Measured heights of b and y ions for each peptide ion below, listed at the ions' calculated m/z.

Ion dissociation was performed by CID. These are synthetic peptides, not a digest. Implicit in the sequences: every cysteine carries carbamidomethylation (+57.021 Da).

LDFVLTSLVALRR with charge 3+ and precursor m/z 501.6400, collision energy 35
[166.114,1] <y2 2+>; [175.119,2] <y1>; [222.656,1] <y3 2+>; [229.118,17] <b2>
[258.174,1] <y4 2+>; [307.708,1] <y5 2+>; [331.220,1] <y2>; [364.250,1] <y6 2+>
[376.187,6] <b3>; [407.767,3] <y7 2+>; [444.304,1] <y3>; [458.290,14] <y8 2+>
[475.255,7] <b4>; [514.832,43] <y9 2+>; [515.341,33] <y4>; [564.367,19] <y10 2+>
[588.339,2] <b5>; [614.410,1] <y5>; [637.901,100] <y11 2+>; [664.900,1] <b12 2+>
[689.387,1] <b6>; [695.414,38] <y12 2+>; [727.494,1] <y6>; [776.419,1] <b7>
[814.526,1] <y7>; [889.503,1] <b8>; [915.573,1] <y8>; [1059.609,1] <b10>

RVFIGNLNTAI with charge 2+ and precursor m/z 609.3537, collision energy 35
[203.139,5] <y2>; [256.177,2] <b2>; [287.179,2] <b5 2+>; [304.187,4] <y3>
[344.200,1] <b6 2+>; [403.245,10] <b3>; [418.230,4] <y4>; [457.764,2] <b8 2+>
[508.288,44] <b9 2+>; [516.329,14] <b4>; [531.314,4] <y5>; [543.806,100] <b10 2+>
[573.351,2] <b5>; [645.357,1] <y6>; [687.394,6] <b6>; [702.378,8] <y7>
[800.478,17] <b7>; [815.462,9] <y8>; [914.521,12] <b8>; [962.531,4] <y9>
[1015.568,17] <b9>; [1086.605,8] <b10>

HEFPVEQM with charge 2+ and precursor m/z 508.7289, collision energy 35
[150.058,13] <y1>; [256.119,6] <b4 2+>; [267.109,4] <b2>; [278.117,37] <y2>
[305.653,9] <b5 2+>; [370.174,60] <b6 2+>; [407.159,22] <y3>; [414.177,26] <b3>
[434.203,37] <b7 2+>; [511.230,1] <b4>; [603.281,19] <y5>; [610.298,100] <b5>
[739.341,92] <b6>; [750.349,1] <y6>; [867.400,88] <b7>; [879.392,1] <y7>

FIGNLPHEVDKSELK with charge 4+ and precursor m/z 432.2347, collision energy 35
[147.113,1] <y1>; [238.639,1] <y4 2+>; [240.469,1] <y6 3+>; [260.197,3] <y2>
[261.160,5] <b2>; [302.687,1] <y5 2+>; [316.506,1] <y8 3+>; [318.181,1] <b3>
[360.200,1] <y6 2+>; [362.193,1] <y9 3+>; [389.239,1] <y3>; [390.214,1] <b7 2+>
[394.544,1] <y10 3+>; [409.735,1] <y7 2+>; [470.253,1] <y12 3+>; [474.256,1] <y8 2+>
[476.271,1] <y4>; [489.260,100] <y13 3+>; [489.581,100] <b13 3+>; [504.269,1] <b9 2+>
[526.954,9] <y14 3+>; [527.275,9] <b14 3+>; [542.785,1] <y9 2+>; [545.308,1] <b5>
[561.783,8] <b10 2+>; [591.312,17] <y10 2+>; [625.830,1] <b11 2+>; [642.361,1] <b6>
[647.854,3] <y11 2+>; [669.346,1] <b12 2+>; [704.875,1] <y12 2+>; [719.393,1] <y6>
[733.386,1] <y13 2+>; [733.867,1] <b13 2+>; [818.462,1] <y7>; [947.504,1] <y8>
[1122.558,1] <b10>

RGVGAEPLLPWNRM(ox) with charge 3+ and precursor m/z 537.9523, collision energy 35
[157.103,1] <b3 2+>; [161.581,1] <y2 2+>; [166.053,1] <y1>; [214.130,1] <b2>
[221.132,1] <b5 2+>; [285.653,1] <b6 2+>; [311.642,1] <y4 2+>; [313.198,1] <b3>
[322.154,1] <y2>; [334.180,4] <b7 2+>; [360.168,1] <y5 2+>; [370.220,1] <b4>
[390.722,14] <b8 2+>; [416.710,22] <y6 2+>; [436.197,3] <y3>; [441.257,1] <b5>
[447.264,100] <b9 2+>; [473.252,1] <y7 2+>; [495.790,4] <b10 2+>; [570.299,6] <b6>
[586.300,1] <y9 2+>; [588.830,2] <b11 2+>; [621.819,1] <y10 2+>; [622.277,4] <y4>
[645.851,1] <b12 2+>; [650.329,1] <y11 2+>; [667.352,1] <b7>; [719.329,79] <y5>
[723.902,4] <b13 2+>; [728.374,1] <y13 2+>; [780.436,30] <b8>; [832.413,4] <y6>
[893.520,35] <b9>; [945.497,1] <y7>; [990.573,1] <b10>; [1042.550,1] <y8>
[1176.652,1] <b11>

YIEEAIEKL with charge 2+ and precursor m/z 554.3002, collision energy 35
[251.665,1] <y4 2+>; [260.197,11] <y2>; [277.155,33] <b2>; [287.184,1] <y5 2+>
[351.705,1] <y6 2+>; [389.239,11] <y3>; [406.197,11] <b3>; [416.227,1] <y7 2+>
[488.753,42] <b8 2+>; [502.324,11] <y4>; [535.240,8] <b4>; [573.361,10] <y5>
[606.277,14] <b5>; [702.403,20] <y6>; [719.361,23] <b6>; [831.446,100] <y7>
[848.404,43] <b7>; [944.530,3] <y8>; [976.499,25] <b8>

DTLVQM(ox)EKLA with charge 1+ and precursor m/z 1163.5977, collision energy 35
[330.166,1] <b3>; [331.234,1] <y3>; [429.234,3] <b4>; [460.277,1] <y4>
[557.293,2] <b5>; [607.312,4] <y5>; [704.328,7] <b6>; [735.371,5] <y6>
[833.371,17] <b7>; [834.439,5] <y7>; [947.523,3] <y8>; [961.466,12] <b8>
[1048.571,24] <y9>; [1074.550,100] <b9>

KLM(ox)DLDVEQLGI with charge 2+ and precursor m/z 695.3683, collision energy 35
[242.186,2] <b2>; [302.207,15] <y3>; [366.683,1] <b6 2+>; [389.222,5] <b3>
[416.218,1] <b7 2+>; [430.266,11] <y4>; [480.739,7] <b8 2+>; [504.249,4] <b4>
[544.768,42] <b9 2+>; [559.309,16] <y5>; [601.310,100] <b10 2+>; [617.333,31] <b5>
[629.821,96] <b11 2+>; [658.377,12] <y6>; [732.360,17] <b6>; [773.404,13] <y7>
[831.428,42] <b7>; [886.488,2] <y8>; [960.471,27] <b8>; [1001.515,3] <y9>
[1088.529,62] <b9>; [1148.550,2] <y10>; [1201.613,15] <b10>; [1258.635,7] <b11>
[1261.634,1] <y11>

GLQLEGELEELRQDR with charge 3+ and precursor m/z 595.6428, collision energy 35
[171.113,3] <b2>; [175.119,1] <y1>; [287.656,1] <y4 2+>; [299.171,19] <b3>
[344.198,2] <y5 2+>; [408.720,6] <y6 2+>; [412.255,10] <b4>; [418.204,1] <y3>
[473.241,6] <y7 2+>; [529.783,8] <y8 2+>; [541.298,23] <b5>; [574.306,2] <y4>
[622.815,64] <y10 2+>; [684.362,1] <b12 2+>; [687.336,76] <y11 2+>; [687.390,76] <y5>
[743.878,100] <y12 2+>; [748.391,1] <b13 2+>; [805.905,2] <b14 2+>; [807.908,97] <y13 2+>
[840.446,2] <b8>; [945.475,1] <y7>; [969.489,1] <b9>; [1058.559,1] <y8>
[1098.531,1] <b10>; [1211.615,1] <b11>

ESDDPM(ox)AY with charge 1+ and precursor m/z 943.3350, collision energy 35
[400.154,2] <y3>; [447.136,1] <b4>; [497.206,72] <y4>; [544.189,2] <b5>
[612.233,5] <y5>; [691.224,13] <b6>; [727.260,3] <y6>; [762.261,100] <b7>
[814.292,1] <y7>

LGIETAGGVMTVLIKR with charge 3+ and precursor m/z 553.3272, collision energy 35
[171.113,2] <b2>; [175.119,1] <y1>; [265.195,1] <y4 2+>; [284.197,8] <b3>
[303.214,1] <y2>; [314.729,1] <y5 2+>; [365.253,1] <y6 2+>; [413.239,11] <b4>
[416.298,3] <y3>; [430.773,2] <y7 2+>; [480.307,1] <y8 2+>; [508.818,10] <y9 2+>
[514.287,4] <b5>; [529.382,3] <y4>; [572.847,35] <y11 2+>; [585.324,6] <b6>
[623.371,76] <y12 2+>; [628.450,2] <y5>; [642.346,1] <b7>; [687.892,100] <y13 2+>
[699.367,1] <b8>; [729.498,2] <y6>; [742.431,1] <b15 2+>; [744.434,48] <y14 2+>
[772.945,94] <y15 2+>; [798.436,1] <b9>; [860.539,3] <y7>; [929.476,1] <b10>
[959.607,1] <y8>; [1016.628,1] <y9>; [1030.524,1] <b11>; [1073.650,1] <y10>
[1129.592,1] <b12>; [1144.687,1] <y11>; [1242.676,1] <b13>; [1245.735,1] <y12>
[1355.760,1] <b14>

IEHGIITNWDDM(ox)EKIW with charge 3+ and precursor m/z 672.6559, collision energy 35
[190.600,1] <b3 2+>; [205.097,31] <y1>; [219.111,1] <b4 2+>; [243.134,1] <b2>
[275.653,1] <b5 2+>; [288.163,1] <y4 2+>; [318.181,16] <y2>; [332.195,1] <b6 2+>
[361.681,2] <y5 2+>; [380.193,2] <b3>; [382.719,1] <b7 2+>; [419.194,8] <y6 2+>
[437.214,1] <b4>; [439.740,3] <b8 2+>; [446.276,9] <y3>; [476.708,10] <y7 2+>
[532.780,13] <b9 2+>; [550.298,13] <b5>; [575.319,11] <y4>; [590.293,26] <b10 2+>
[626.769,6] <y9 2+>; [647.807,6] <b11 2+>; [663.382,13] <b6>; [721.324,7] <b12 2+>
[722.354,11] <y5>; [733.835,4] <y11 2+>; [764.430,7] <b7>; [785.846,18] <b13 2+>
[790.377,1] <y12 2+>; [837.381,28] <y6>; [849.893,100] <b14 2+>; [878.473,27] <b8>
[887.417,4] <y14 2+>; [952.408,42] <y7>; [1064.552,9] <b9>; [1138.487,8] <y8>
[1179.579,7] <b10>; [1252.530,1] <y9>; [1294.606,2] <b11>; [1353.578,1] <y10>
[1441.642,1] <b12>; [1570.684,1] <b13>; [1698.779,1] <b14>

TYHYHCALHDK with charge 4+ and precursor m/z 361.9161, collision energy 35
[147.113,3] <y1>; [171.432,1] <y4 3+>; [195.111,1] <y5 3+>; [200.103,2] <y3 2+>
[248.455,1] <y6 3+>; [256.645,1] <y4 2+>; [262.140,5] <y2>; [265.118,5] <b2>
[283.124,1] <b4 2+>; [288.115,1] <b6 3+>; [292.164,2] <y5 2+>; [294.141,2] <y7 3+>
[348.496,26] <y8 3+>; [349.489,2] <b8 3+>; [351.653,8] <b5 2+>; [372.179,9] <y6 2+>
[394.182,100] <y9 3+>; [399.199,5] <y3>; [402.177,3] <b3>; [431.669,2] <b6 2+>
[433.517,14] <b10 3+>; [440.708,5] <y7 2+>; [448.536,66] <y10 3+>; [467.187,5] <b7 2+>
[512.283,5] <y4>; [522.240,8] <y8 2+>; [523.729,2] <b8 2+>; [565.241,1] <b4>
[583.320,2] <y5>; [590.769,1] <y9 2+>; [592.259,1] <b9 2+>; [702.299,1] <b5>
[743.350,1] <y6>; [933.367,1] <b7>